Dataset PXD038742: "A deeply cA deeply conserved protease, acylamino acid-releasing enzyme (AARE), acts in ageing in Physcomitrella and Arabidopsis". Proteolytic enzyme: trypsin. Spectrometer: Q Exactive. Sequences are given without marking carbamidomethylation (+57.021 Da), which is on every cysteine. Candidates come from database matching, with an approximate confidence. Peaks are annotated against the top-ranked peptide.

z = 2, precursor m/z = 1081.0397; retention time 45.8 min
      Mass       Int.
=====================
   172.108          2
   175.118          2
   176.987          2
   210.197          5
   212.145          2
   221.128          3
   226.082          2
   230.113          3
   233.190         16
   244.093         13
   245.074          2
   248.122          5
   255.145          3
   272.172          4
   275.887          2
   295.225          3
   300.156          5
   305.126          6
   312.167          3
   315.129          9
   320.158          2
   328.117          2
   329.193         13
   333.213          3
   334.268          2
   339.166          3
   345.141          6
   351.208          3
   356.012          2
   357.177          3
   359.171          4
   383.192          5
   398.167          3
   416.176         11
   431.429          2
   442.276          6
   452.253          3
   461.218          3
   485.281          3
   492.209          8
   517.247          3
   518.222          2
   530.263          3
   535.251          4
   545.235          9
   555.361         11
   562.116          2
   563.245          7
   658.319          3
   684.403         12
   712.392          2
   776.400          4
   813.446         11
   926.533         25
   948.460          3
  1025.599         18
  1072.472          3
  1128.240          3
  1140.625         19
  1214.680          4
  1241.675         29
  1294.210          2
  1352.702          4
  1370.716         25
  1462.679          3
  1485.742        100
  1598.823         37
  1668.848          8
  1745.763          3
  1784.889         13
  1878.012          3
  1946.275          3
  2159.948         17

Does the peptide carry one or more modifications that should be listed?
Modifications to report: none.

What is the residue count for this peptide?
19 amino acid residues.

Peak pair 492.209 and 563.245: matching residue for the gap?
Delta = 71.036; match: alanine (A) (residue mass 71.037).

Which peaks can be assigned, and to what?
| m/z | ion |
|---|---|
| 175.118 | y1 |
| 221.128 | a2 |
| 230.113 | internal TQ |
| 244.093 | internal QD |
| 255.145 | y2-NH3 |
| 272.172 | y2 |
| 300.156 | internal DAI |
| 312.167 | y3-NH3 |
| 315.129 | internal QDA |
| 329.193 | y3 |
| 345.141 | internal TQD |
| 359.171 | b3-H2O |
| 416.176 | internal TQDA |
| 442.276 | y4 |
| 492.209 | b4 |
| 535.251 | a5 |
| 545.235 | b5-H2O |
| 555.361 | y5 |
| 563.245 | b5 |
| 658.319 | b6-H2O |
| 684.403 | y6 |
| 813.446 | y7 |
| 926.533 | y8 |
| 948.460 | y17-NH3++ |
| 1025.599 | y9 |
| 1140.625 | y10 |
| 1241.675 | y11 |
| 1352.702 | y12-H2O |
| 1370.716 | y12 |
| 1485.742 | y13 |
| 1598.823 | y14 |
| 1784.889 | y16 |

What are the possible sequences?
FTQDAIDETDVLEEILGPR (confidence 99%)